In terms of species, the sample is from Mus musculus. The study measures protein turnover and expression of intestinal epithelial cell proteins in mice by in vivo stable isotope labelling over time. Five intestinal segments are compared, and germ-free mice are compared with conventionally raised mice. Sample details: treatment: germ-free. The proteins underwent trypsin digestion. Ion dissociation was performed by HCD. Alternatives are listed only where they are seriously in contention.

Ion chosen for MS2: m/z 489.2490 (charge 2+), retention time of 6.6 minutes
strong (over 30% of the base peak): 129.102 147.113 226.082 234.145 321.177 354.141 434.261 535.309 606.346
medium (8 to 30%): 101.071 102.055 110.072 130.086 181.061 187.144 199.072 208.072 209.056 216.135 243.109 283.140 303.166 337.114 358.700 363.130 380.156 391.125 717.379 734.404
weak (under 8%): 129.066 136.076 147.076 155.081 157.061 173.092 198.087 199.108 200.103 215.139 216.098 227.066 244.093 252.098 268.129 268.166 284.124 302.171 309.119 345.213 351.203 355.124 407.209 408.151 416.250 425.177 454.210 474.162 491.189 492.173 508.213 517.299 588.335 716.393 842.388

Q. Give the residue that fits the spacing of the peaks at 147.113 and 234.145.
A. Delta = 87.032; match: serine (S) (residue mass 87.032).

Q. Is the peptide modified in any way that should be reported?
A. Modifications to report: none.

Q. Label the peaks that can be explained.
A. 101.071 immonium Q; 102.055 a1; 129.102 y1-H2O; 130.086 y1-NH3; 147.113 y1; 155.081 internal AT-H2O; 173.092 internal AT; 187.144 internal TI-CO; 200.103 internal QA; 215.139 internal TI; 216.098 a2; 216.135 y2-H2O; 226.082 b2-H2O; 227.066 b2-NH3; 234.145 y2; 243.109 internal NQ; 244.093 b2; 302.171 internal TIS; 303.166 y3-H2O; 321.177 y3; 354.141 b3-H2O; 355.124 b3-NH3; 358.700 y7-H2O^2; 416.250 y4-H2O; 425.177 b4-H2O; 434.261 y4; 517.299 y5-H2O; 535.309 y5; 588.335 y6-H2O; 606.346 y6; 716.393 y7-H2O; 717.379 y7-NH3; 734.404 y7

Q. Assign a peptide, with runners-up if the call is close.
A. ENQATISSK - very strong, 99%

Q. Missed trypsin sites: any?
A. It has none.

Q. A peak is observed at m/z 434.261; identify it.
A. m/z 434.261 is assigned as y4, that is, the last 4 residues (ISSK), charge 1+.

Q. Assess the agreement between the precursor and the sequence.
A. Calc. m/z 489.2485, error +0.9 ppm.